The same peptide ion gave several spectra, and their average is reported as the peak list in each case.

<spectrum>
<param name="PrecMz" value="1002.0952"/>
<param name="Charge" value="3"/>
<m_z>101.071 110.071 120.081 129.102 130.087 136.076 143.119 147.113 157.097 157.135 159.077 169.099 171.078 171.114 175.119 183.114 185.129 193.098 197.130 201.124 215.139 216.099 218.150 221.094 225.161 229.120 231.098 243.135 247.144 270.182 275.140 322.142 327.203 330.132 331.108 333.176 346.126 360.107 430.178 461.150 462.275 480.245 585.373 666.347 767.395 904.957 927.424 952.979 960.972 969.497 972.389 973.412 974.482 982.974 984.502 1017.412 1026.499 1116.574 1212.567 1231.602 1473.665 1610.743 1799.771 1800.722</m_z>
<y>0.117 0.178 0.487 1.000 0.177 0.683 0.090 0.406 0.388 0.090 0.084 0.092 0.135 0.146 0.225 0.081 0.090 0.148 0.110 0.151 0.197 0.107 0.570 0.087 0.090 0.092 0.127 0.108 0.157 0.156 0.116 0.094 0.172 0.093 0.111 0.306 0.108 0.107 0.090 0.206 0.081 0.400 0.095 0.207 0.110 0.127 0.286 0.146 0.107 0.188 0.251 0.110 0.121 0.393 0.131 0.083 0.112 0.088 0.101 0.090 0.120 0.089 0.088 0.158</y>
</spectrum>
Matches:
1) GVLGYTEDDVVST(sulf)DFNGEVC(cam)TSVFDAK 99%
Modified residues: sulfation on T13 and carbamidomethylation on C20
Chemical formula: C126H190N30O51S2
Calculated mass: 3003.2638 Da
Explained intensity: 63%
Backbone bonds with an ion: 13 of 26
Protein: Glyceraldehyde-3-phosphate dehydrogenase A (gapA, P0A9B2)
Position in protein: 270-296
Assigned peaks: 120.08 -> Imm-F; 129.10 -> a2; 130.09 -> y1-NH3; 136.08 -> Imm-Y; 143.12 -> internal-LG-CO; 147.11 -> y1; 157.10 -> b2; 171.11 -> internal-LG; 193.10 -> internal-GY-CO; 201.12 -> y2-NH3; 218.15 -> y2; 221.09 -> internal-GY; 229.12 -> internal-EV; 231.10 -> internal-TE; 247.14 -> internal-VF; 270.18 -> b3; 322.14 -> internal-GYT; 327.20 -> b4; 330.13 -> internal-DDV; 333.18 -> y3; 346.13 -> internal-TED; 360.11 -> internal-EDD; 461.15 -> internal-TEDD; 480.25 -> y4; 666.35 -> y6; 767.40 -> y7; 927.42 -> y8; 1026.50 -> y9; 1212.57 -> y11; 1473.67 -> y13

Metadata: Derived from Escherichia coli. Fragmentation = HCD.